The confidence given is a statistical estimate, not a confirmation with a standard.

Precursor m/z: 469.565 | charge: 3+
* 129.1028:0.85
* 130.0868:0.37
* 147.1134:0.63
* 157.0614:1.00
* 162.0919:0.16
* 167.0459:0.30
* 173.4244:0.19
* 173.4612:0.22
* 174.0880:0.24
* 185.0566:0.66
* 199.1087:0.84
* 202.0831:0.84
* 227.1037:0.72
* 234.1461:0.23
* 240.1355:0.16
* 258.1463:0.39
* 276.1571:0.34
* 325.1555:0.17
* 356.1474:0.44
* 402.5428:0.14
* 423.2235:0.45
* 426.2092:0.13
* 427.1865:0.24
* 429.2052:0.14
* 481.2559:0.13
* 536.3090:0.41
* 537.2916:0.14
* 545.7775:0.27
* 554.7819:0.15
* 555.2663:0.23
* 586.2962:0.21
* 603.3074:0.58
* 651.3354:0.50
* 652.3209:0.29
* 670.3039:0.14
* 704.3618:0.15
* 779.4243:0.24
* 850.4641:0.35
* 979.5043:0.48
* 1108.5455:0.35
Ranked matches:
* SNPEEAKDLFEK | secure
Modified residues: none
Formula: C61H95N15O23
Theoretical neutral mass: 1405.6725 Da
Intensity explained: 74%
Organism: Fusobacterium nucleatum
Observed mass: 1405.673 Da
Residues whose order the peaks leave open: S1-N2
Peak annotations:
129.1028 → y1-H2O
130.0868 → y1-NH3
147.1134 → y1
174.0880 → a2
185.0566 → b2-NH3
199.1087 → internal PE-CO
202.0831 → b2
227.1037 → internal PE
258.1463 → y2-H2O
276.1571 → y2
356.1474 → internal PEE
402.5428 → y10 3+
423.2235 → y3
427.1865 → b8-H2O 2+
481.2559 → y8-H2O 2+
536.3090 → y4
545.7775 → y9-H2O 2+
554.7819 → y9 2+
603.3074 → y10 2+
651.3354 → y5
670.3039 → internal PEEAKD
779.4243 → y6
850.4641 → y7
979.5043 → y8
1108.5455 → y9

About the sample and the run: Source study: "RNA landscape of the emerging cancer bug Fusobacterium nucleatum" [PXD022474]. Source organism: Fusobacterium nucleatum subsp. nucleatum ATCC 23726. Sample conditions: strain: ATCC 23726. The digestion used trypsin. The spectra come from Orbitrap Fusion, and fragmentation was by HCD.